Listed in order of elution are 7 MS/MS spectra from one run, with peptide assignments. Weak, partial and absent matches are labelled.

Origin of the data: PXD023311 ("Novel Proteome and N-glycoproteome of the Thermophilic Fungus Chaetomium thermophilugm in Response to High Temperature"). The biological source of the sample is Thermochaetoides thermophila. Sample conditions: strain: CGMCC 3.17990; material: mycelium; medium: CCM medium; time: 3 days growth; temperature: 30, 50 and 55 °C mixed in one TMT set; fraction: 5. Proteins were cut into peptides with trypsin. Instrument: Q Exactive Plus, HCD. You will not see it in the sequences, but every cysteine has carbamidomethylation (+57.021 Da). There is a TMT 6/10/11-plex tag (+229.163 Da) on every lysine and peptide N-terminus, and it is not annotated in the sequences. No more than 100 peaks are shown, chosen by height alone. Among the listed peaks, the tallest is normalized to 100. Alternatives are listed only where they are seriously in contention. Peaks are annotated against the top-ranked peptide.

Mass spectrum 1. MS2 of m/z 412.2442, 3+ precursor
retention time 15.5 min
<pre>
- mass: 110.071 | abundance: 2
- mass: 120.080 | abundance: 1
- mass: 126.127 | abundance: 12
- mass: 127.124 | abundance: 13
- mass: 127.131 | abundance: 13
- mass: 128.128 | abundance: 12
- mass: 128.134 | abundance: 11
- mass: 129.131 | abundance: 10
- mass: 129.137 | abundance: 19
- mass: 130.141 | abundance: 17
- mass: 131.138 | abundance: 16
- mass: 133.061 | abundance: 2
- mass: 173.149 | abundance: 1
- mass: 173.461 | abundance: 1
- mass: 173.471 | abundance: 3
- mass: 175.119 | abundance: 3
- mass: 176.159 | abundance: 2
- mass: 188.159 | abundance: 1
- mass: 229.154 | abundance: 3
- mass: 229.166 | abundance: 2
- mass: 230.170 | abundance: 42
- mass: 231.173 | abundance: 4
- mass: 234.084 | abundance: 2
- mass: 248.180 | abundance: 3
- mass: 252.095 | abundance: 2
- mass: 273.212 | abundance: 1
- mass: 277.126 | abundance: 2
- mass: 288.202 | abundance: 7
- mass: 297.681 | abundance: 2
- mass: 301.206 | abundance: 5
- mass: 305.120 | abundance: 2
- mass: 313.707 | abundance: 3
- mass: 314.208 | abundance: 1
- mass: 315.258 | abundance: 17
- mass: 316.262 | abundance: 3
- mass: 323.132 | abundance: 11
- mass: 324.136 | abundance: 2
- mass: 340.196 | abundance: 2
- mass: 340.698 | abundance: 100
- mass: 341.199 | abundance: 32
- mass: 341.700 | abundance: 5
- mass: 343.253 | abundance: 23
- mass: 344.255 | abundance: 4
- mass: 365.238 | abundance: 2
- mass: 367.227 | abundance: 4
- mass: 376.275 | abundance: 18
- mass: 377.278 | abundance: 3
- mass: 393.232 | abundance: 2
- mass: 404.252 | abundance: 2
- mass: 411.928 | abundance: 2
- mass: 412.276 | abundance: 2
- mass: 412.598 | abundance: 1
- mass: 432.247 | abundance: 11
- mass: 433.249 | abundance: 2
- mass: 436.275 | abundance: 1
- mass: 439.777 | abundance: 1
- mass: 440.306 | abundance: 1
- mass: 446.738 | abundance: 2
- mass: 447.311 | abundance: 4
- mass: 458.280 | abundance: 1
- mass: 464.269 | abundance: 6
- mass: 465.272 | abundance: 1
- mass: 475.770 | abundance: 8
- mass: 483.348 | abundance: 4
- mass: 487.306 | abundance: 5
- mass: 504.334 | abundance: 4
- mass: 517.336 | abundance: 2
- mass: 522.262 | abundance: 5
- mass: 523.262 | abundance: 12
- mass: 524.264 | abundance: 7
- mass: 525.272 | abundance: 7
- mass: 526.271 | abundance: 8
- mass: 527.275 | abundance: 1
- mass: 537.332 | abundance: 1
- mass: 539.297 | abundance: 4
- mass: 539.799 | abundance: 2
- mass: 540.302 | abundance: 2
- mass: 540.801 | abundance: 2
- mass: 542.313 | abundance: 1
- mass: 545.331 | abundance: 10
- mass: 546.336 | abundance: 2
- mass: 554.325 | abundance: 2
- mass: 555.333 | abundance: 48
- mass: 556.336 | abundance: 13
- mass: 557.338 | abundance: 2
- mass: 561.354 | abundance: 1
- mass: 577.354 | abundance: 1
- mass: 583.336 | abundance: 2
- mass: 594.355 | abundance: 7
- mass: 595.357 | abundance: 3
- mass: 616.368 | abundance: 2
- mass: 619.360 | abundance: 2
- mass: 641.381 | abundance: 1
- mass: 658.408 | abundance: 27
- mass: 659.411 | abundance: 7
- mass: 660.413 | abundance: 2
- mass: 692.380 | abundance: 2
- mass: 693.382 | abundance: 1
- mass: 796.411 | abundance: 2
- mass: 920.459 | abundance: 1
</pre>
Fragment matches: y1 (376.275), y2 (504.334), y3 (619.360), b1 (301.206), b2 (432.247), b3 (545.331), b4 (616.368), y2-NH3 (487.306), a1 (273.212), a2 (404.252), a3 (517.336), cleaved tag (230.170), reporter ion (126.127), reporter ion (127.124), reporter ion (127.131), reporter ion (128.128), reporter ion (128.134), reporter ion (129.131), reporter ion (129.137), reporter ion (130.141), reporter ion (131.138), cleaved tag isotope (231.173), y1 isotope (377.278), b2 isotope (433.249), b3 isotope (546.336)
First choice: AMLADQK (confidence 90%)
PTMs: only the fixed ones; Protein: Mediator of RNA polymerase II transcription subunit 16 (MED16, G0SEV7); Position in protein: 736-742

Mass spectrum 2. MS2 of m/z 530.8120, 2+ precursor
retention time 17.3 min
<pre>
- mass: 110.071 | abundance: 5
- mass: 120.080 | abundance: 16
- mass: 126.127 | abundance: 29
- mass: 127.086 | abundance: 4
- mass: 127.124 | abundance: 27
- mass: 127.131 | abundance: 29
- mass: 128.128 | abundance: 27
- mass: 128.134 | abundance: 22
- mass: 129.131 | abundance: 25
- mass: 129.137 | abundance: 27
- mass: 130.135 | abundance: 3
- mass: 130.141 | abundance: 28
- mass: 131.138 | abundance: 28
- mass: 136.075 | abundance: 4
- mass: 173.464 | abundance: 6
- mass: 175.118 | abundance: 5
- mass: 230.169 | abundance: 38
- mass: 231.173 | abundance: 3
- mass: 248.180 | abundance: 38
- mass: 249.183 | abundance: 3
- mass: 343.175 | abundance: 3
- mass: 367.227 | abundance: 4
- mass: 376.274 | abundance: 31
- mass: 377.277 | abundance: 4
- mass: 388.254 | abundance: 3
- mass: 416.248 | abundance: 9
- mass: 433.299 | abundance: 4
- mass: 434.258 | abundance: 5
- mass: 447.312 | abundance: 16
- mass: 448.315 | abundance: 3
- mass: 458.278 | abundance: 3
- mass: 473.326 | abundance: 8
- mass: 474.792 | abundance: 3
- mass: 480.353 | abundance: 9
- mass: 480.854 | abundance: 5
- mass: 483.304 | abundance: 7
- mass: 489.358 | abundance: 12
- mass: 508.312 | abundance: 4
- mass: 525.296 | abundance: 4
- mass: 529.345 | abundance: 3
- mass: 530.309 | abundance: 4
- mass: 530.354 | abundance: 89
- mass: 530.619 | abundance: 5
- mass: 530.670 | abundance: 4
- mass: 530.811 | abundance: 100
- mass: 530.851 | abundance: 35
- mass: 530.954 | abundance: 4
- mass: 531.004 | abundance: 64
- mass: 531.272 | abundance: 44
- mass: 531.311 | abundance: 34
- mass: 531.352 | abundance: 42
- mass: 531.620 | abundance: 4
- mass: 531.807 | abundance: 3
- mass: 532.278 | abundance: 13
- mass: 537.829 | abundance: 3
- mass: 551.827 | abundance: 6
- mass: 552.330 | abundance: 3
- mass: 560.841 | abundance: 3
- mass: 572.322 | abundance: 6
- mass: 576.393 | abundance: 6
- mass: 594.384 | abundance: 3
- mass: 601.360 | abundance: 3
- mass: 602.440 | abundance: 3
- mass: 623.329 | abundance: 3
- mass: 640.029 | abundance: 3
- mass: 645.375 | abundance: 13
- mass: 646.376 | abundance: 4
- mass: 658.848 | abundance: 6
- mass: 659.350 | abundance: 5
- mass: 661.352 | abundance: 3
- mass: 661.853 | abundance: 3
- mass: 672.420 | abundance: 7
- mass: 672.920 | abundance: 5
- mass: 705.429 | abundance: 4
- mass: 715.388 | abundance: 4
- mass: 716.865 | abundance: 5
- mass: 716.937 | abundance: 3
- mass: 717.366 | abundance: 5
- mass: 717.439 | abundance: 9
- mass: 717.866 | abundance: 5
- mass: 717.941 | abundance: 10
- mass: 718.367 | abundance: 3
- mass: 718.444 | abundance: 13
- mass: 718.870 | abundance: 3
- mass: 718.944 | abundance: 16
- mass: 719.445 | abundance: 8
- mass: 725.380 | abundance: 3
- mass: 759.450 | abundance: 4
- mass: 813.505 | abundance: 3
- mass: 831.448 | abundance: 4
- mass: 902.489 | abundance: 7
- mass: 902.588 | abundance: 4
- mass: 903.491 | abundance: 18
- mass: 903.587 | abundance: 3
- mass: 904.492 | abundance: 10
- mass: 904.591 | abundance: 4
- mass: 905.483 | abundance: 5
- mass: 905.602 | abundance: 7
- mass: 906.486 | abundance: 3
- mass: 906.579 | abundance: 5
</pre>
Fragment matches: none
First choice: not identified

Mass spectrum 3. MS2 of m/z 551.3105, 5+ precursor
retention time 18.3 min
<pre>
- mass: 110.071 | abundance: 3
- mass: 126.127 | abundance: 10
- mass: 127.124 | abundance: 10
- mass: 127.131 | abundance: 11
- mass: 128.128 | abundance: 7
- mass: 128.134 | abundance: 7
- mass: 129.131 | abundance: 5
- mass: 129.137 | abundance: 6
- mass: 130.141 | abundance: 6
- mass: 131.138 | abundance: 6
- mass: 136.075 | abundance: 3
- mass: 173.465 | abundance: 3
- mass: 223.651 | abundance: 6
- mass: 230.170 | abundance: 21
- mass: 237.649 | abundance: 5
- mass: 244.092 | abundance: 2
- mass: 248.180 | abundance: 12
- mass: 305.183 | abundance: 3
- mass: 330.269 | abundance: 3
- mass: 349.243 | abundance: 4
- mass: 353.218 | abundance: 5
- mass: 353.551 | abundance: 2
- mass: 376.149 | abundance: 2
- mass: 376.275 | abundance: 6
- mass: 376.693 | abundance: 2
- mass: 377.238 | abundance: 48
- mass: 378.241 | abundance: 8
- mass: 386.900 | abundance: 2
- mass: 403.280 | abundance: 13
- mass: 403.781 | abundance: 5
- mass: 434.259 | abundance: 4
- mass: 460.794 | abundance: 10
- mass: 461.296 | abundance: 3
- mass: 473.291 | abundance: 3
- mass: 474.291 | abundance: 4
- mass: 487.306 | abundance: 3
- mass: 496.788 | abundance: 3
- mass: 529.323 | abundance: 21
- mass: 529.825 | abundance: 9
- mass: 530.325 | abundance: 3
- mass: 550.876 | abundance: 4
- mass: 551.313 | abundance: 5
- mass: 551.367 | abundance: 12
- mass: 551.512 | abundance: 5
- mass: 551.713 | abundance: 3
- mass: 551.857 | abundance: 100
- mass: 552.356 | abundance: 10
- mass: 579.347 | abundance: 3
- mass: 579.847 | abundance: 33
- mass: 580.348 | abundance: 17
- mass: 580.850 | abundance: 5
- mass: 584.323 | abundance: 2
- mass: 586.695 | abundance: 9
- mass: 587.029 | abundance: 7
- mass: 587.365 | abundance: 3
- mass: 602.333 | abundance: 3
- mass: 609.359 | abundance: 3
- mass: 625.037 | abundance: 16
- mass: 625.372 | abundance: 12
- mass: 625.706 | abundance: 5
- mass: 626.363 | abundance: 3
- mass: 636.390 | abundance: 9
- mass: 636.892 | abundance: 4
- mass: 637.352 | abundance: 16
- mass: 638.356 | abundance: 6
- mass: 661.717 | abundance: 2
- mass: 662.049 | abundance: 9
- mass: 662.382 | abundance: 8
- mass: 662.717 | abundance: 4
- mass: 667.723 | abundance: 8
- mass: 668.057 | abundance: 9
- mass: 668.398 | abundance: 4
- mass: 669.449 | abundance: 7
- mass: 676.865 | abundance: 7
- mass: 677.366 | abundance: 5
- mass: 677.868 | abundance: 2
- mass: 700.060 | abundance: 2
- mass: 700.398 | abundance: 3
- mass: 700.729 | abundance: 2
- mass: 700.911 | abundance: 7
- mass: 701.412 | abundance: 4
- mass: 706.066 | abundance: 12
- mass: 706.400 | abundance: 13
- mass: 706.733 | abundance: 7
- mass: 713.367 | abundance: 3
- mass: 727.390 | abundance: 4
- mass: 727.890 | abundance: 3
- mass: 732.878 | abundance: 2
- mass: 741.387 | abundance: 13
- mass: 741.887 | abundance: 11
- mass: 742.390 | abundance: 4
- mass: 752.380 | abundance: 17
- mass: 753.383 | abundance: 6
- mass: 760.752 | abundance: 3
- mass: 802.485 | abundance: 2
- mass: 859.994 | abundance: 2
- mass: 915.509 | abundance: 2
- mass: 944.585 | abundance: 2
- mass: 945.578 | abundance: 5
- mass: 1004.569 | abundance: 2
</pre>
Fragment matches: none
First choice: no confident match

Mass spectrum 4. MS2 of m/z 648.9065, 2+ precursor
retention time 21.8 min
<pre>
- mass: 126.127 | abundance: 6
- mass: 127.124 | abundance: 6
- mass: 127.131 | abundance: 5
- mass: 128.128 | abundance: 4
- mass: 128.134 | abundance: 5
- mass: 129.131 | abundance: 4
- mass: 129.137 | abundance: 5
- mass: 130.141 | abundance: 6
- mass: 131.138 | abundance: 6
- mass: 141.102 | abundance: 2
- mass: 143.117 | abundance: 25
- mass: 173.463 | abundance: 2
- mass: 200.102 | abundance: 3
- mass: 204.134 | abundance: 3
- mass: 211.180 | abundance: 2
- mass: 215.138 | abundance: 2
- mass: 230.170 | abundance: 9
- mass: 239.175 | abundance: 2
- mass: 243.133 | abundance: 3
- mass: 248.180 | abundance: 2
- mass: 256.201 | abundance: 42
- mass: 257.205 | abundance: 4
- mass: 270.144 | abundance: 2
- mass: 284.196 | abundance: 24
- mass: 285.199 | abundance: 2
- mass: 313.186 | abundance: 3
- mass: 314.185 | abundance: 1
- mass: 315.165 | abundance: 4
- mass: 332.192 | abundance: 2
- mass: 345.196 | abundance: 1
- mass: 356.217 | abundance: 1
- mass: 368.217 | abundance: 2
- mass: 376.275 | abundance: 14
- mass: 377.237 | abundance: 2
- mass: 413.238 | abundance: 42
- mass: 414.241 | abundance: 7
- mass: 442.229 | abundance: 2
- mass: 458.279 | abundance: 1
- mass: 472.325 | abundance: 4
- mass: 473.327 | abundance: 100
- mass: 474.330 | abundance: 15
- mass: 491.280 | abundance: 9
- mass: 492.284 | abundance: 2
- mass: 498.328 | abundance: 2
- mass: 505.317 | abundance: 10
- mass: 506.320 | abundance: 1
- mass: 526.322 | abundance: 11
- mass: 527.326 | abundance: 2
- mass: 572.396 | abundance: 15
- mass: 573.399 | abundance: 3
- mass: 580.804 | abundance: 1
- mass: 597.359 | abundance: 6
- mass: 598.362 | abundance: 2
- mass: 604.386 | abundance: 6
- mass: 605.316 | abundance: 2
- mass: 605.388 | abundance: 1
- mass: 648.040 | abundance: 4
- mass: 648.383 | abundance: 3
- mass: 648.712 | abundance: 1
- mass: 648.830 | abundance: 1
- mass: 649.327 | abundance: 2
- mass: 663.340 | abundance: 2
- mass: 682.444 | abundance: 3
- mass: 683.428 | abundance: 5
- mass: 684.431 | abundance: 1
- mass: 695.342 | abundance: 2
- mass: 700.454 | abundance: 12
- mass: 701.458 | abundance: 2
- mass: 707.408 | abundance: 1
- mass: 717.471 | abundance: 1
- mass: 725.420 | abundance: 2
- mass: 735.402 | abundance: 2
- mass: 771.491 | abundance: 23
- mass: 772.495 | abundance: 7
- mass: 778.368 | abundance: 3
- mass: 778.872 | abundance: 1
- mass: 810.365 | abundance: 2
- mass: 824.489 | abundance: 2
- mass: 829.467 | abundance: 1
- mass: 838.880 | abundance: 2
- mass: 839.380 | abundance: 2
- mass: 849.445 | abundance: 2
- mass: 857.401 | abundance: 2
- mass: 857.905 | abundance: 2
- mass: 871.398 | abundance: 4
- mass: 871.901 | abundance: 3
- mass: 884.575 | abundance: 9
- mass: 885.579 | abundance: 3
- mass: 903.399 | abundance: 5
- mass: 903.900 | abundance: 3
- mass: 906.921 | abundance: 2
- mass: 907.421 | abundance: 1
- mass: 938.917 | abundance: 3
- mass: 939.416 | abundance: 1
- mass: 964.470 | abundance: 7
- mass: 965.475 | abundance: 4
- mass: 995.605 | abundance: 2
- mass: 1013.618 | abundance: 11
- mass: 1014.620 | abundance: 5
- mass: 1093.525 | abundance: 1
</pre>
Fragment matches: y1 (376.275), y3 (572.396), y4 (700.454), y5 (771.491), b3 (526.322), b4 (597.359), b5 (725.420), y4-H2O (682.444), y4-NH3 (683.428), b5-H2O (707.408), a3 (498.328), cleaved tag (230.170), reporter ion (126.127), reporter ion (127.124), reporter ion (127.131), reporter ion (128.128), reporter ion (128.134), reporter ion (129.131), reporter ion (129.137), reporter ion (130.141), reporter ion (131.138), b3 isotope (527.326), y3 isotope (573.399), b4 isotope (598.362), y4-NH3 isotope (684.431), y4 isotope (701.458), y5 isotope (772.495)
First choice: QPAAQPVK (confidence 50%)

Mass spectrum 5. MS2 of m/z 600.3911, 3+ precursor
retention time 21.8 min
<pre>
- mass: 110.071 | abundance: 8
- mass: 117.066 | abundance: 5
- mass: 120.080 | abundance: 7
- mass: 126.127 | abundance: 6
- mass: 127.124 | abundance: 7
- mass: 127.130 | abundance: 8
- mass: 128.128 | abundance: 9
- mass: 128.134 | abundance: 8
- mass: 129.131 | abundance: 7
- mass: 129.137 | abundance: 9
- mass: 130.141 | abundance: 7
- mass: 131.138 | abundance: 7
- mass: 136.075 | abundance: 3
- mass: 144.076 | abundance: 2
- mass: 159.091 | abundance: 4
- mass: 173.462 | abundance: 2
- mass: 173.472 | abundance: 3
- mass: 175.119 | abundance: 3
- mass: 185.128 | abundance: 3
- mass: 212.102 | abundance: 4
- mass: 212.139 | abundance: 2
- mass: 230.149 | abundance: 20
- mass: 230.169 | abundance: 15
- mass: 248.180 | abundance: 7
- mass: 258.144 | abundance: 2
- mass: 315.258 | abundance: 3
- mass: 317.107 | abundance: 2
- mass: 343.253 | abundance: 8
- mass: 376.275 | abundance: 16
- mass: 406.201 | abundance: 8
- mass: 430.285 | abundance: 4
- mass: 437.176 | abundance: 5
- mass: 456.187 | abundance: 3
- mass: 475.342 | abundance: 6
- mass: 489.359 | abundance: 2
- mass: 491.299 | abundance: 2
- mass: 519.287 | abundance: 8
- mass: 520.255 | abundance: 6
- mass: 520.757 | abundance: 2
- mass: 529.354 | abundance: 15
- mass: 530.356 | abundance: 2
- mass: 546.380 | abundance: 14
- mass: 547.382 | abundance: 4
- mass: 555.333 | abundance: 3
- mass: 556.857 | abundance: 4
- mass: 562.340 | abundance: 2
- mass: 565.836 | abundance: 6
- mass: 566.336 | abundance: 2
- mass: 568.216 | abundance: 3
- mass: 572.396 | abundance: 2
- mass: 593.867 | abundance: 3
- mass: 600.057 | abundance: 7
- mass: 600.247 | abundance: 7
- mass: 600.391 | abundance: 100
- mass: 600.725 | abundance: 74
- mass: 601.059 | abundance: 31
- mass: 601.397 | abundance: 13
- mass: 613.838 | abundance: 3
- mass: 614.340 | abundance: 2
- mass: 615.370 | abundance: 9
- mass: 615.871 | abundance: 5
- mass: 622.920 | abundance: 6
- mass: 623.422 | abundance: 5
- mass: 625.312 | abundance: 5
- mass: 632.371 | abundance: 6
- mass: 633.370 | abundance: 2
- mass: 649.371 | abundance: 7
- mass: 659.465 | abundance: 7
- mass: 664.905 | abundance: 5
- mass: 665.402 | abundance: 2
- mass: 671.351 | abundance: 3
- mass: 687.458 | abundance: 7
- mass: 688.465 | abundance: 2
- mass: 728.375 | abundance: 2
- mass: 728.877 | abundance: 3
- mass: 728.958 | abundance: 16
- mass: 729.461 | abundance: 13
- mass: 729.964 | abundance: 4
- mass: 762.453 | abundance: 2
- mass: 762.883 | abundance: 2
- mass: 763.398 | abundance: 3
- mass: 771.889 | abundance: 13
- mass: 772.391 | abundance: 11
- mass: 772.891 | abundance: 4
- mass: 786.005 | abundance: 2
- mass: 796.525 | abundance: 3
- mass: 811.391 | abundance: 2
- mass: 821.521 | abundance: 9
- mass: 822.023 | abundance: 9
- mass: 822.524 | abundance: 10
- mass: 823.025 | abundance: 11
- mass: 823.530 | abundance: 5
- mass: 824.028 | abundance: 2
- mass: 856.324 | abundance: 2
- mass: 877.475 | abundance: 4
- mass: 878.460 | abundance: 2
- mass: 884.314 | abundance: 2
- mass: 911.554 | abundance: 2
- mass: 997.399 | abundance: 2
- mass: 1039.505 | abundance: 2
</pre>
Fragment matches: y1 (376.275), y4 (687.458), y7++ (622.920), y9++ (728.958), b1 (343.253), b3 (555.333), b6++ (556.857), y3-H2O (572.396), a1 (315.258), prec+++ (600.391), cleaved tag (230.169), reporter ion (126.127), reporter ion (127.124), reporter ion (127.130), reporter ion (128.128), reporter ion (128.134), reporter ion (129.131), reporter ion (129.137), reporter ion (130.141), reporter ion (131.138), prec+++ isotope (600.725), prec+++ 2nd isotope (601.059), prec+++ 3rd isotope (601.397), y7++ isotope (623.422), y4 isotope (688.465), y9++ isotope (729.461), y9++ 2nd isotope (729.964)
First choice: LPDVTKPLTK (confidence 80%)

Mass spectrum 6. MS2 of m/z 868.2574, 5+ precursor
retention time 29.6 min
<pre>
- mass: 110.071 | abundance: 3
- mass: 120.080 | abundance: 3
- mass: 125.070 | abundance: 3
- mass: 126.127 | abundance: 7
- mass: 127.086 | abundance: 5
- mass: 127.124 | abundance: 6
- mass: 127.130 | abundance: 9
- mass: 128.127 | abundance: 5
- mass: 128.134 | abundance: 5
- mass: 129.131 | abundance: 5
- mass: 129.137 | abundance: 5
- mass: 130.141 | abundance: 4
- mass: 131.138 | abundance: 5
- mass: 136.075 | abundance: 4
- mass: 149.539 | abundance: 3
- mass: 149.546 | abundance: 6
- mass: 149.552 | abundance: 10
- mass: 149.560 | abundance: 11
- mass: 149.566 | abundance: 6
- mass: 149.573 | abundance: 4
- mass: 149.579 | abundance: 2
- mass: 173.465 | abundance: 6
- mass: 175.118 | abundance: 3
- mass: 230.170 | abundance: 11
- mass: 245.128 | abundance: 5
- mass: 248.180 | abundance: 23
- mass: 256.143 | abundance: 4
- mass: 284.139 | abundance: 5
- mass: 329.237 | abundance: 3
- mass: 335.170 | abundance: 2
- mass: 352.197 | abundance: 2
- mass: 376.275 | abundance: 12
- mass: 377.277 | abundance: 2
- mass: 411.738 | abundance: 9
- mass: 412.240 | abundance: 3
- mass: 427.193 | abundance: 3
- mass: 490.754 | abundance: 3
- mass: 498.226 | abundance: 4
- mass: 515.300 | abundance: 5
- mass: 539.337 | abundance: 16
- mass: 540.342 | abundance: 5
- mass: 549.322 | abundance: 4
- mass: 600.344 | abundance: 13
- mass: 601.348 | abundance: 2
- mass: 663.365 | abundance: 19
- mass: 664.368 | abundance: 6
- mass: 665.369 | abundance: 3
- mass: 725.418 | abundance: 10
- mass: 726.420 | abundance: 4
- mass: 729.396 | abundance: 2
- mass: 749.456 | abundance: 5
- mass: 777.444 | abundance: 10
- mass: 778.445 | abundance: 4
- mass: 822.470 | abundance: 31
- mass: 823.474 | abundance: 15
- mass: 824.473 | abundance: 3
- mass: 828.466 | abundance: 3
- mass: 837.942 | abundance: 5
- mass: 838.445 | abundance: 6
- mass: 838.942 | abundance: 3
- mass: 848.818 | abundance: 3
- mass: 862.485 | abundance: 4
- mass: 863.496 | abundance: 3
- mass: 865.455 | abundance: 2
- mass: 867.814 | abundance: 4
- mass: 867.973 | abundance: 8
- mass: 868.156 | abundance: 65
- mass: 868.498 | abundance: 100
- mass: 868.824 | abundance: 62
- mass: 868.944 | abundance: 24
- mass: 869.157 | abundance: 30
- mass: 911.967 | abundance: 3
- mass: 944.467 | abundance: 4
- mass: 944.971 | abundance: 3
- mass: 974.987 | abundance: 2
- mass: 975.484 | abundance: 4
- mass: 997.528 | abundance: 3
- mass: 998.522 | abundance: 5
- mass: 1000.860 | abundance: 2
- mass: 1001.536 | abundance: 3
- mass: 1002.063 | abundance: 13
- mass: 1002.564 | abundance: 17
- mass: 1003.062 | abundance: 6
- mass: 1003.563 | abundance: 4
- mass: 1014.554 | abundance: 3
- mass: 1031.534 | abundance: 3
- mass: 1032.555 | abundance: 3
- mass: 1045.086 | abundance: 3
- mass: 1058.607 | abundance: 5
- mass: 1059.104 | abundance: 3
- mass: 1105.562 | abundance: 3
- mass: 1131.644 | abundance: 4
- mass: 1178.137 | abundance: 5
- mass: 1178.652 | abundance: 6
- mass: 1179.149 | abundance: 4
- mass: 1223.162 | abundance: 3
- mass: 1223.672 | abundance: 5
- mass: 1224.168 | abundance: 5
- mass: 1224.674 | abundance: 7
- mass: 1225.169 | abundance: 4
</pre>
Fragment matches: none
First choice: unidentified

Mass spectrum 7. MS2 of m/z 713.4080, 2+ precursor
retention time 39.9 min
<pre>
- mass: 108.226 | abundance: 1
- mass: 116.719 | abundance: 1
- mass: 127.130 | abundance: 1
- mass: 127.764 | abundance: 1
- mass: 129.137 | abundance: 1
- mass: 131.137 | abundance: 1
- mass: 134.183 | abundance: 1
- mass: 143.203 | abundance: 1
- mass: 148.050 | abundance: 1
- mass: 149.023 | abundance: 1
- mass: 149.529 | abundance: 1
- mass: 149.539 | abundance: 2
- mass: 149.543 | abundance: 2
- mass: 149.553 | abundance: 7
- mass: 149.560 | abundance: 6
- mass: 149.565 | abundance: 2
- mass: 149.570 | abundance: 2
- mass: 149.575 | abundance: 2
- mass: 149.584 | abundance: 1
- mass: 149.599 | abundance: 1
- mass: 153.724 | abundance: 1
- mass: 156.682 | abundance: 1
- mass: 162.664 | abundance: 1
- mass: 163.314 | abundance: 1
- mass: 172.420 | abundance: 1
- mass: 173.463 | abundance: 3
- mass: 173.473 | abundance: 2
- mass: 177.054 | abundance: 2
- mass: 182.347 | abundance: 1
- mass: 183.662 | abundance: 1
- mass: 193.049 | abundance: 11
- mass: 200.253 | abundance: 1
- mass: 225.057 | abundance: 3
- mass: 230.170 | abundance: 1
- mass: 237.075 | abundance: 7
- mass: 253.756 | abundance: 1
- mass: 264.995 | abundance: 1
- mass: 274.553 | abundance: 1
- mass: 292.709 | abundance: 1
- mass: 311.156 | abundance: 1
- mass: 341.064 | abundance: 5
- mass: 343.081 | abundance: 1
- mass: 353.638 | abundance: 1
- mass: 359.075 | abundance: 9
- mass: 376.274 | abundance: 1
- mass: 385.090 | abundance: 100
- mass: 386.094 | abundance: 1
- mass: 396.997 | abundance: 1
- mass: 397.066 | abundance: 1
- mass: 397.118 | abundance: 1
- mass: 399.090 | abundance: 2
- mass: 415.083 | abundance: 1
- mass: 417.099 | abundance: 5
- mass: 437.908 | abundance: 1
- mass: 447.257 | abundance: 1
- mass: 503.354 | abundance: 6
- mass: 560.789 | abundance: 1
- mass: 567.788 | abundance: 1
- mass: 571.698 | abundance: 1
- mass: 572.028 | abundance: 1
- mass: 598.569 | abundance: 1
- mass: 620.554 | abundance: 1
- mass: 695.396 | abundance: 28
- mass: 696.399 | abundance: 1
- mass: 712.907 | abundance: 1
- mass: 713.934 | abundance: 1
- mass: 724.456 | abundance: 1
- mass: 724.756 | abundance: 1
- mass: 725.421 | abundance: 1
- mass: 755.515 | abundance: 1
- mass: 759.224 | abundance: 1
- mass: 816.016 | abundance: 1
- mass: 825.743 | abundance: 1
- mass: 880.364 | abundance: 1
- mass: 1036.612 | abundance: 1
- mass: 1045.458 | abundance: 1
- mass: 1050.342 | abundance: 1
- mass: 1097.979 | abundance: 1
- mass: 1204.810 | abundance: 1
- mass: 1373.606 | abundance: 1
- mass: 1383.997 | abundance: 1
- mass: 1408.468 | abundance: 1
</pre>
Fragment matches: none
First choice: unidentified